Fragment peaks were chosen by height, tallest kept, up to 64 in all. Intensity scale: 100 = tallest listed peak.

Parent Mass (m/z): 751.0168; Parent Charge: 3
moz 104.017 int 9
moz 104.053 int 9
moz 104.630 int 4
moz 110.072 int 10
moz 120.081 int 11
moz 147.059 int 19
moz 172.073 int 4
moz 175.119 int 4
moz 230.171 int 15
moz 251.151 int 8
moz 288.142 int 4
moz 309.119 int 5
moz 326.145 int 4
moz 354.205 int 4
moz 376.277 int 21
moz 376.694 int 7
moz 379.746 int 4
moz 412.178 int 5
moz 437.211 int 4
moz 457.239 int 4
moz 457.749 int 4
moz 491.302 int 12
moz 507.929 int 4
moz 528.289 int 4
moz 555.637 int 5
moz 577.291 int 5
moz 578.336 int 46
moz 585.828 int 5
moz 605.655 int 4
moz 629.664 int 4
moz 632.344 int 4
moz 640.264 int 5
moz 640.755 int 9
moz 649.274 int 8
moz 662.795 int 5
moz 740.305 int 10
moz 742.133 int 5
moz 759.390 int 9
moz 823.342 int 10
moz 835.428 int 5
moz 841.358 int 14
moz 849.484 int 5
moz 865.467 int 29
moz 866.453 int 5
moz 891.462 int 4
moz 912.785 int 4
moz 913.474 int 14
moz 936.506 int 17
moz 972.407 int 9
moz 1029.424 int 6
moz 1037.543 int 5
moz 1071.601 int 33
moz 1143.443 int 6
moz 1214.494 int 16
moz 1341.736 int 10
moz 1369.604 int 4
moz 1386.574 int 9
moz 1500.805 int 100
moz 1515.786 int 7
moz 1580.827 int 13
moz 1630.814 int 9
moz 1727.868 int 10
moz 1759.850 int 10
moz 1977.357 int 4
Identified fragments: 376.277 [y1], 491.302 [y2], 578.336 [y3], 376.694 [y4++], 865.467 [y5], 936.506 [y6], 1037.543 [y7], 251.151 [b2], 437.211 [b4], 740.305 [b6], 841.358 [b7], 972.407 [b8], 1029.424 [b9], 1143.443 [b10], 1214.494 [b11], 1386.574 [b13], 823.342 [b7-H2O], 412.178 [b7-H2O++], 649.274 [b12-H2O++], 104.053 [imm M], 110.072 [imm H], 230.171 [tag ion]
Match: HLDAC[Propionamide]ETMGNATAIC[Propionamide]SDK[TMT6plex] (confidence 99%)
Mods: propionamide on C5, propionamide on C15 and a TMT 6/10/11-plex tag on K18; Elemental formula: C88[13C]4H152N25[15N]O33S3; Calculated mass: 2250.0282 Da; Error: +0.2 ppm; Backbone bonds with an ion: 14 of 17; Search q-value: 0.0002; Neutral mass: 2250.029 Da

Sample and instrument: Taxonomy: Mus musculus. The sample: material: brain myelin; mixed conditions: wild type and FA2H knockout at 6, 13 and 17 months. Digested with trypsin. The experiment used LTQ Orbitrap Velos as its mass spectrometer. Fragments with a clear isotope pattern were recalculated as singly charged ions.